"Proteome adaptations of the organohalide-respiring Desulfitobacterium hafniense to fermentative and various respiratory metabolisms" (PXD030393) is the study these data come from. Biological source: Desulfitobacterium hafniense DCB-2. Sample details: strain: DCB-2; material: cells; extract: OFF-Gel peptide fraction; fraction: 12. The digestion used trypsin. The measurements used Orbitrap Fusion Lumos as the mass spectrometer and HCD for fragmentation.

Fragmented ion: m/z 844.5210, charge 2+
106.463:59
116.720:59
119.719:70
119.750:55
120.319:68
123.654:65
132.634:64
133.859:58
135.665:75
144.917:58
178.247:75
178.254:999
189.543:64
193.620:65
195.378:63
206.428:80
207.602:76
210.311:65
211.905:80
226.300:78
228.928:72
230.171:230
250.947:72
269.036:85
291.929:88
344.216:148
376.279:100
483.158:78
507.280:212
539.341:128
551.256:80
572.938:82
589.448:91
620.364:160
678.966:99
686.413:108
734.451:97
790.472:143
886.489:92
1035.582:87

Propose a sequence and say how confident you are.
(tmt)-NYLLGLVFYK(tmt) (confidence 99%)

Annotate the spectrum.
m/z 230.171: cleaved tag
m/z 344.216: b1
m/z 376.279: y1
m/z 507.280: b2
m/z 539.341: y2
m/z 620.364: b3
m/z 686.413: y3
m/z 790.472: b5

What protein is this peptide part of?
site-specific DNA-methyltransferase (adenine-specific) (Dhaf_3954, B8FSH9), residues 26 to 35.

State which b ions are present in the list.
b1, b2, b3 and b5.

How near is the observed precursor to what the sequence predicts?
Since the calculated m/z is 844.5130, the error works out to +9.5 ppm.